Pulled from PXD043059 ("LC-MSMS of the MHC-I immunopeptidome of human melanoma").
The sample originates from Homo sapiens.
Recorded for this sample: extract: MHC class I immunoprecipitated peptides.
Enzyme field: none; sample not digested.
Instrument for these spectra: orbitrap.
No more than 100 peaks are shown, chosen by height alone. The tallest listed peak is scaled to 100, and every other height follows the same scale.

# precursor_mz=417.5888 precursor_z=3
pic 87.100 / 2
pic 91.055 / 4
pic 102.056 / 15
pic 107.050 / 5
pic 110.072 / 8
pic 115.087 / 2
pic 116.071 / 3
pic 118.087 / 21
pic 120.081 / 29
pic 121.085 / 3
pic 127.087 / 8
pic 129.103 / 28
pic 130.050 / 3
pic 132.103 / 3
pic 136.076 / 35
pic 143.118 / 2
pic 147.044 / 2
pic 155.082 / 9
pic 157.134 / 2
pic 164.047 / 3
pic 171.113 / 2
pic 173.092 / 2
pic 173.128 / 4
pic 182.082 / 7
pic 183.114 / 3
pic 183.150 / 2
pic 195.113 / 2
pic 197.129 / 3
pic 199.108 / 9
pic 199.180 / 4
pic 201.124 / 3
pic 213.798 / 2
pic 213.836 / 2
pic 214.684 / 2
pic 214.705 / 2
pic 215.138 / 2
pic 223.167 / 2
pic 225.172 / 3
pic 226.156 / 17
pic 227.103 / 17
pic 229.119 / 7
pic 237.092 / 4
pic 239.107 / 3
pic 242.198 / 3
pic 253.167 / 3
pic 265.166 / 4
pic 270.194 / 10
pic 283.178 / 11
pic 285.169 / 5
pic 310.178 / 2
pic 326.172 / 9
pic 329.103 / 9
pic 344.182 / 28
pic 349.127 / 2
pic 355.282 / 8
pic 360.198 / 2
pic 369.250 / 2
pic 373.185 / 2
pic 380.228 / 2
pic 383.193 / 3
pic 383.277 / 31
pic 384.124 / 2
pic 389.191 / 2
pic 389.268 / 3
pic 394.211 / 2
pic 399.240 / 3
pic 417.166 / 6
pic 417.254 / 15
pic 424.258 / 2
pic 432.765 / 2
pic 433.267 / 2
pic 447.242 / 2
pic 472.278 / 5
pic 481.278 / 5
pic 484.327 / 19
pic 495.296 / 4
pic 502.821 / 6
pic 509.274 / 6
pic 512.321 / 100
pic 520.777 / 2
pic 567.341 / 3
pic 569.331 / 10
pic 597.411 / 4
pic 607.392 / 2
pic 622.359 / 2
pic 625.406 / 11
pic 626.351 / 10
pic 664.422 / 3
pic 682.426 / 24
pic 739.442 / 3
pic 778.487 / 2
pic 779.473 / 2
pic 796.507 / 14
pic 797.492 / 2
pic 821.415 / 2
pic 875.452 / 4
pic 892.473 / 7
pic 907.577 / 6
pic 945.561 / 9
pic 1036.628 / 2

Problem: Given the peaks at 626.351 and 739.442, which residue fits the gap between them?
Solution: A gap of 113.091 fits leucine or isoleucine (L/I), residue mass 113.084.

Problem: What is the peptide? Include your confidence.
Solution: RLLELGPKPEV [almost certain, 99%]

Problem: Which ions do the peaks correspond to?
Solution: imm E = 102.056, y1 = 118.087, b2-NH3(2+) = 127.087, internal LG-CO = 143.118, internal GP = 155.082, internal LG = 171.113, internal PE-CO = 199.108, internal PK = 226.156, internal PE = 227.103, y2-H2O = 229.119, a2 = 242.198, b2-NH3 = 253.167, b2 = 270.194, internal GPK = 283.178, y5(2+) = 285.169, y3-H2O = 326.172, y3 = 344.182, a3 = 355.282, internal GPKP = 380.228, b3 = 383.277, y4 = 472.278, a4 = 484.327, b4-NH3 = 495.296, b9(2+) = 502.821, b4 = 512.321, b10(2+) = 567.341, y5 = 569.331, a5 = 597.411, b5-H2O = 607.392, b5 = 625.406, y6 = 626.351, b6-H2O = 664.422, b6 = 682.426, y7 = 739.442, b7 = 779.473, b8 = 907.577